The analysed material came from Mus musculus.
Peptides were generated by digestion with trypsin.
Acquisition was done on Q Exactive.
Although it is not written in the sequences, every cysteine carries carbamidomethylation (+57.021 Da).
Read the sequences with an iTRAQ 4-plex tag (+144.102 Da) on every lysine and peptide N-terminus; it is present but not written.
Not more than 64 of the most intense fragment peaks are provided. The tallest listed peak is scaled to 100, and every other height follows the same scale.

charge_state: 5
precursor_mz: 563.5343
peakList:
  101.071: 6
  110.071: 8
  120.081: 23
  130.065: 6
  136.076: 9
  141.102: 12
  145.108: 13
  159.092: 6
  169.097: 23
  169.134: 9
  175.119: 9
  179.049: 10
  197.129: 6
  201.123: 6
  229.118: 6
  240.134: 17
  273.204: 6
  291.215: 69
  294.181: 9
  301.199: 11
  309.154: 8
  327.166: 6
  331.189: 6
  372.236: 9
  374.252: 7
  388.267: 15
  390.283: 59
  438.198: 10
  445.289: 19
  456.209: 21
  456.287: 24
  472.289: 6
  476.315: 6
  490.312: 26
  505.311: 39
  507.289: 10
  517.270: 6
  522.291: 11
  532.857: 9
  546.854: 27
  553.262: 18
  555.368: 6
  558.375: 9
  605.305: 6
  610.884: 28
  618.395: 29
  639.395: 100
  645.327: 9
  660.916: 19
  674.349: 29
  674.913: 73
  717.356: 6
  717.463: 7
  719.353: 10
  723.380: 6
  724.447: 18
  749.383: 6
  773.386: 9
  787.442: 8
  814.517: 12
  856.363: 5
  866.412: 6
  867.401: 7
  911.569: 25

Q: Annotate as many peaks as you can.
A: 101.071 = immonium Q, 141.102 = internal PA-CO, 145.108 = cleaved tag, 169.097 = internal PA, 169.134 = internal VP-CO, 197.129 = internal VP, 201.123 = internal LD-CO, 229.118 = internal LD, 240.134 = internal PAA, 273.204 = a2, 291.215 = y1, 294.181 = internal PPV, 301.199 = b2, 327.166 = internal PAAS, 372.236 = b3, 390.283 = y2, 456.209 = internal PAASE, 456.287 = y7^2+, 490.312 = b9^2+, 505.311 = y3, 522.291 = internal PPVLD, 546.854 = b10^2+, 553.262 = internal PAASEP, 610.884 = b11^2+, 618.395 = y4, 639.395 = b12^2+, 674.913 = b13^2+, 717.463 = y5, 724.447 = b14^2+, 814.517 = y6, 911.569 = y7

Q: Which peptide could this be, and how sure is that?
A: {"GVAGALRPLLQGAVPAASEPPVLDVK": "99%"}

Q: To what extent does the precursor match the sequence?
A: A theoretical m/z of 563.5356 puts the error at -2.4 ppm.